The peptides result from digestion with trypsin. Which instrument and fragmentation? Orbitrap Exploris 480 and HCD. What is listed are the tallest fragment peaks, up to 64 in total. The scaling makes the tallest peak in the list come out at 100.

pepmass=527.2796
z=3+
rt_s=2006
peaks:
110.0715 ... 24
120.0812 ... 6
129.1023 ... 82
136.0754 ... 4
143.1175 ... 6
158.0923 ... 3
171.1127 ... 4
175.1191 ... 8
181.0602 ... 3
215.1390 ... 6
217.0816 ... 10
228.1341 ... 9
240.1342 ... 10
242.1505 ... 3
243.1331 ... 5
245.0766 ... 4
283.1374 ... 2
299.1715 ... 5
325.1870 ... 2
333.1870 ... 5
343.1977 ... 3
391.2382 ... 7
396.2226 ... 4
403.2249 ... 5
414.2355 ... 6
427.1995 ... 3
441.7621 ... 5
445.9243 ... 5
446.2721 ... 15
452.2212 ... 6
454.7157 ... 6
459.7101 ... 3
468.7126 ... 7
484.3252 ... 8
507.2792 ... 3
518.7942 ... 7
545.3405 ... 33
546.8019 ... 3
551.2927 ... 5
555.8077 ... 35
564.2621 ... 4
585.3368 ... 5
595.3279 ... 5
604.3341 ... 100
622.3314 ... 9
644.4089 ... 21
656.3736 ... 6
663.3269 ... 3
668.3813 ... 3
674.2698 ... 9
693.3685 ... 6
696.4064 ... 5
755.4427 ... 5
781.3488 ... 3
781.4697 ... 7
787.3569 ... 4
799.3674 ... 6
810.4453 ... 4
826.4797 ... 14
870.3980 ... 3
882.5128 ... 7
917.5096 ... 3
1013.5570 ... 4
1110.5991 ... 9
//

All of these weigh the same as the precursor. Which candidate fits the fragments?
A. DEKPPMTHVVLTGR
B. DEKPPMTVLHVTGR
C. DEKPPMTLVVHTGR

A, that is, DEKPPMTHVVLTGR.

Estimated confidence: 99%
Annotation:
imm. H	110.0715
y1-NH3	158.0923
y1	175.1191
internal-LT	215.1390
a2	217.0816
b2	245.0766
y3	333.1870
y7++	391.2382
y11+++	403.2249
internal-PPMT	427.1995
y8++	441.7621
y12+++	445.9243
y4	446.2721
b8-H2O++	459.7101
b8++	468.7126
y9++	507.2792
y5	545.3405
y10-H2O++	546.8019
y10++	555.8077
internal-PPMTH	564.2621
y11-H2O++	595.3279
y11++	604.3341
y6	644.4089
internal-PPMTHV	663.3269
y12++	668.3813
b7-H2O	781.3488
y7	781.4697
b7	799.3674
y8	882.5128
y9	1013.5570
y10	1110.5991
Further peaks fit a co-eluting peptide: VQAVAPELAR (2+, m/z 527.31): b2 228.1341, b3 299.1715, y5 585.3368, y6 656.3736, y7 755.4427, y8 826.4797